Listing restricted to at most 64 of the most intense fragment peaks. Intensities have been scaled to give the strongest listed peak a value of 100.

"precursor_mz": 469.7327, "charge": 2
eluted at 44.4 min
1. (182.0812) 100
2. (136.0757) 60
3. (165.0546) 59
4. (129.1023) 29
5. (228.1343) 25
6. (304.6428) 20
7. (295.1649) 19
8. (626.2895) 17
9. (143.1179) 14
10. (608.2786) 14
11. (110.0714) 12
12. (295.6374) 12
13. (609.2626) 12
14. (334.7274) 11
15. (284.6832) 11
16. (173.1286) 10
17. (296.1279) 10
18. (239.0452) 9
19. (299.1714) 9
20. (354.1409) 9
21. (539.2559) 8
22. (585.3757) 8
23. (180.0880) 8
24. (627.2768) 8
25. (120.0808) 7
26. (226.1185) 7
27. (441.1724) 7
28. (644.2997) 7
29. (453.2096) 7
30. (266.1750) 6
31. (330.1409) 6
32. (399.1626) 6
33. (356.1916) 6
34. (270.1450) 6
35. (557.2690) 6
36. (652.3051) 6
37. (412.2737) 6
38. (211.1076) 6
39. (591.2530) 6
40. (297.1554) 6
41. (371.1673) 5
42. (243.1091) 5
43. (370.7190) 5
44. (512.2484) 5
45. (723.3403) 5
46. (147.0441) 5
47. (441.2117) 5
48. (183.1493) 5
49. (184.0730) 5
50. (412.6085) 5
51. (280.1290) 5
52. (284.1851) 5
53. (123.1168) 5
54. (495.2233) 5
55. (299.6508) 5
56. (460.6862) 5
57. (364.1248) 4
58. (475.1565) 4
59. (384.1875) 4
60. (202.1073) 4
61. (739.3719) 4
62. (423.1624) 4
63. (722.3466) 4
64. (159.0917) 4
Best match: VQAGNSSLY
P(correct): 0.99
Calculated mass: 937.4505 Da
Intensity explained: 42%
Backbone bonds with an ion: 6 of 8
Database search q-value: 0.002
Protein: Phosphoserine aminotransferase (PSAT1, Q9Y617)
Observed mass: 937.451 Da
Order not fixed by the main ion series: V1-Q2, N5-S6
Identified fragments:
mz,ion
182.0812,y1
295.1649,y2
228.1343,b2
299.1714,b3
356.1916,b4
557.2690,b6
644.2997,b7
211.1076,b2-NH3
453.2096,b5-NH3
539.2559,b6-H2O
626.2895,b7-H2O
627.2768,b7-NH3
739.3719,b8-H2O
243.1091,internal-AGN
330.1409,internal-AGNS
371.1673,internal-QAGN
136.0757,imm Y

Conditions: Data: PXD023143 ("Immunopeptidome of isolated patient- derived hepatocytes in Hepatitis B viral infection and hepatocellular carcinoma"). The biological source of the sample is Homo sapiens. Experimental condition: extract: HLA-I bound peptides (immunoprecipitation). Note that the peptides were measured with no protease digestion. Mass spectrometer Orbitrap Fusion Lumos, fragmentation HCD.